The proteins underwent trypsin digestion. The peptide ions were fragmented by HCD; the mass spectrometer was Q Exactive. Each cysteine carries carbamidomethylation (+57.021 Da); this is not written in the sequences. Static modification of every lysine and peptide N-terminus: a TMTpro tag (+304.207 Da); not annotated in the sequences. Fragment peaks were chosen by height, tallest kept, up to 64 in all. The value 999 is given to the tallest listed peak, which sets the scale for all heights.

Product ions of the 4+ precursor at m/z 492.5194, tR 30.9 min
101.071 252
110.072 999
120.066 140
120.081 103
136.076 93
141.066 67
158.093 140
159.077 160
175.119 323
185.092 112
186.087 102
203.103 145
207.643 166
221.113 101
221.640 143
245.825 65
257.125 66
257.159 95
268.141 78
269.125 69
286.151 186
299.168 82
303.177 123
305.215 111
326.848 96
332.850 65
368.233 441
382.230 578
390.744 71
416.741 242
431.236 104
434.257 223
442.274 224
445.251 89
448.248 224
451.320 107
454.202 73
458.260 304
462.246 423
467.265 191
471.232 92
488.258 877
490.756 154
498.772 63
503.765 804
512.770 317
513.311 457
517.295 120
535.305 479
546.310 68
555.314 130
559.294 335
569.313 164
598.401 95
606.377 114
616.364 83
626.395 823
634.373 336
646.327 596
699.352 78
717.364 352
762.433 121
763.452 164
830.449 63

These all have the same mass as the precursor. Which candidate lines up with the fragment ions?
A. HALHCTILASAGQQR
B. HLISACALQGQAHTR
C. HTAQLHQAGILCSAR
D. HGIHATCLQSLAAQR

Selected: A, HALHCTILASAGQQR.

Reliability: firm, 99%
Labelled peaks: immonium Q 101.071, immonium H 110.072, internal-AS-H2O 141.066, y1-NH3 158.093, internal-AS 159.077, y1 175.119, internal-GQ 186.087, b1++ 221.640, internal-QQ 257.125, b2++ 257.159, y2-NH3 286.151, y2 303.177, cleaved tag 305.215, b4++ 382.230, y3 431.236, b1 442.274, b5++ 462.246, y4-NH3 471.232, y4 488.258, b6-H2O++ 503.765, b6++ 512.770, b2 513.311, y5 559.294, b7++ 569.313, a3 598.401, b3 626.395, y6 646.327, y7-H2O 699.352, y7 717.364, b4 763.452, y8 830.449